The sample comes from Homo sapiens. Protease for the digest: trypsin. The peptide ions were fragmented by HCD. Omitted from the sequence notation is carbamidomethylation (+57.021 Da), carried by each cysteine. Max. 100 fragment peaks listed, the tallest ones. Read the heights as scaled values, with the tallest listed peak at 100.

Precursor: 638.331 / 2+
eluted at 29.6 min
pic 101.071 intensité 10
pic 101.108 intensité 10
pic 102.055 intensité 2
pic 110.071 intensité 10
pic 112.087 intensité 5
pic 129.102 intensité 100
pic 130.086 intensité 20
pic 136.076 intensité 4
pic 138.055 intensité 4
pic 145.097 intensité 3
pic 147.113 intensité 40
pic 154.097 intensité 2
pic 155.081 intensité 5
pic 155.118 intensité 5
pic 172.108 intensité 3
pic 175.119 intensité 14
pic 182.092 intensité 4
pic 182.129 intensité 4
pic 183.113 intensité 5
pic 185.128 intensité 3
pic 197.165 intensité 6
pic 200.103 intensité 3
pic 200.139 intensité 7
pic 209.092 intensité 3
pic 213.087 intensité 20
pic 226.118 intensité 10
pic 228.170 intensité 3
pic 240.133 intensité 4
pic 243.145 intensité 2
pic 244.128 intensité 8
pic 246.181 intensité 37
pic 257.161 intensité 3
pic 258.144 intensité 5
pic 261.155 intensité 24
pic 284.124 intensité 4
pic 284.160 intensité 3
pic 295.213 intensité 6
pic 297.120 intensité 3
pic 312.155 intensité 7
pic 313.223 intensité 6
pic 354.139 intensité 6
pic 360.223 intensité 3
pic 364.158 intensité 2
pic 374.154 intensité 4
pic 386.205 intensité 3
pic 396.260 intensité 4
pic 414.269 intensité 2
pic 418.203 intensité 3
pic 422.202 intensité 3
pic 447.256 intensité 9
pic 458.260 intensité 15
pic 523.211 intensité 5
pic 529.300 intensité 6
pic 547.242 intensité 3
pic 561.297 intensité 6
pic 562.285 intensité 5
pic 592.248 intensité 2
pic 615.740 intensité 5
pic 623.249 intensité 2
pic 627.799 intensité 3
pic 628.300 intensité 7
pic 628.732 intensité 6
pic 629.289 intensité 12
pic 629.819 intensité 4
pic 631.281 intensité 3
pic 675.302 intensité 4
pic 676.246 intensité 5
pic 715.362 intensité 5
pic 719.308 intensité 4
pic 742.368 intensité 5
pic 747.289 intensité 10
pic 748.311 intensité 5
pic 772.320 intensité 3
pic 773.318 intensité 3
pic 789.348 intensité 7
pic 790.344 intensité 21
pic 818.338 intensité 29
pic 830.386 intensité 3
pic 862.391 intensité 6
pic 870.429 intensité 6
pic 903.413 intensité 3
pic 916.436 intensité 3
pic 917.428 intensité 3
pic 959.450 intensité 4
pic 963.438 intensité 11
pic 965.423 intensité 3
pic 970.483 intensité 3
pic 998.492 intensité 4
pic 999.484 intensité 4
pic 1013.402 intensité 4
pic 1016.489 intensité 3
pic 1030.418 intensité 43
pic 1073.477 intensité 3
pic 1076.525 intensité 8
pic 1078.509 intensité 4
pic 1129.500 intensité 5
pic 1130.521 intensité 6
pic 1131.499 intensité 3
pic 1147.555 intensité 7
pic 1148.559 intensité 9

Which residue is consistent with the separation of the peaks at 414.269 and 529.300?
Subtraction gives 115.031, which matches the residue mass of aspartate (D) (115.027).

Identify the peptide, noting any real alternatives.
1. KALTDADNSVNK: 99%

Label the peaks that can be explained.
101.108 is a1; 129.102 is y1-H2O; 130.086 is y1-NH3; 147.113 is y1; 182.129 is b2-H2O; 183.113 is b2-NH3; 200.139 is b2; 243.145 is y2-H2O; 244.128 is y2-NH3; 261.155 is y2; 295.213 is b3-H2O; 313.223 is b3; 360.223 is y3; 396.260 is b4-H2O; 414.269 is b4; 447.256 is y4; 529.300 is b5; 561.297 is y5; 629.819 is parent-NH3 2+; 715.362 is b7; 862.391 is y8; 916.436 is b9; 963.438 is y9; 1076.525 is y10; 1130.521 is y11-NH3; 1147.555 is y11; 1148.559 is y11 isotope

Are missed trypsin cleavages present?
1; cleavage was missed after K1.